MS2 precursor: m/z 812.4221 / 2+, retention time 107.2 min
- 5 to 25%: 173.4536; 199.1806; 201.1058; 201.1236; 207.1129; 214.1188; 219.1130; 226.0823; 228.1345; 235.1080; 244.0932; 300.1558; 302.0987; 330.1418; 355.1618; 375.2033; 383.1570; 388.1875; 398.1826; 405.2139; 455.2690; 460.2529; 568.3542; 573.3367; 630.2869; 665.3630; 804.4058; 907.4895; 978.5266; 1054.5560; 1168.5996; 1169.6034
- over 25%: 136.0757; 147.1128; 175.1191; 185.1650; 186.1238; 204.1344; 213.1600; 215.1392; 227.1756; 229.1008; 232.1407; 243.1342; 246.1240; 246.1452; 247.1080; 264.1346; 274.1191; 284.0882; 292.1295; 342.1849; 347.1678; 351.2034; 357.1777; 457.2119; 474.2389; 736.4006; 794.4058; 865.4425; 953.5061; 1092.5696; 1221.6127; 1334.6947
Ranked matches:
1. IENVNFIESNLFGK (99%)
Mass error: -0.5 ppm | Bonds covered: 10 of 13 | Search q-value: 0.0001 | Protein match: Release factor glutamine methyltransferase (prmC, Q8R619) | Protein positions: 215-228 | Organism: Fusobacterium nucleatum | Measured neutral mass: 1622.830 Da
Peak assignments: b2 243.1342, a2 215.1392, b3 357.1777, y2-H2O 186.1238, y3 351.2034, y2 204.1344, y7 794.4058, y1 147.1128, y6 665.3630, y8 907.4895, y10 isotope 1169.6034, y9 1054.5560, y10 1168.5996

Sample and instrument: Organism: Fusobacterium nucleatum subsp. nucleatum ATCC 23726. The sample: strain: ATCC 23726; material: cells; genome: NZ_CP028109.1. Protein digestion was performed with trypsin. Acquired on Orbitrap Fusion with HCD.